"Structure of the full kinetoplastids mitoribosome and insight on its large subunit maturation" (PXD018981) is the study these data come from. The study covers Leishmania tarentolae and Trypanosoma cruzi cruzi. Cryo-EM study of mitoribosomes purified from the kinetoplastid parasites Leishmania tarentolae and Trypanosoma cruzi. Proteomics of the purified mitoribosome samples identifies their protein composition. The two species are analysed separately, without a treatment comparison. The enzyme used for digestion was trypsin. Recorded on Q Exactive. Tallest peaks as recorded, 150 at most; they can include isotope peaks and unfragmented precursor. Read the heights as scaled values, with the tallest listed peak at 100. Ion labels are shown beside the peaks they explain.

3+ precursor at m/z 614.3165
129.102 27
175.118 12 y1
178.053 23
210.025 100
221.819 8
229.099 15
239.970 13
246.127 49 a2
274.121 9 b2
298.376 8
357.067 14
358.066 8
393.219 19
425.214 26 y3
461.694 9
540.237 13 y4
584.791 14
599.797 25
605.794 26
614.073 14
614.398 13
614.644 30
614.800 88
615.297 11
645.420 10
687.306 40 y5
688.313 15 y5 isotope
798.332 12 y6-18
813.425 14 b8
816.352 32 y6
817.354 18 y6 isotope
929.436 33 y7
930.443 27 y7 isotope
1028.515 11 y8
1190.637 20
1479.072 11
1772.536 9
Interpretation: C(cam)LSGKGPIVLEFDSYR
P(correct): 0.99
PTMs: carbamidomethylation on C1 | Calculated monoisotopic mass: 1839.9189 Da | Precursor error: +4.7 ppm | Intensity explained: 38% | Backbone bonds with an ion: 8 of 15 | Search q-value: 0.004 | Peptide ends: one end was not made by the enzyme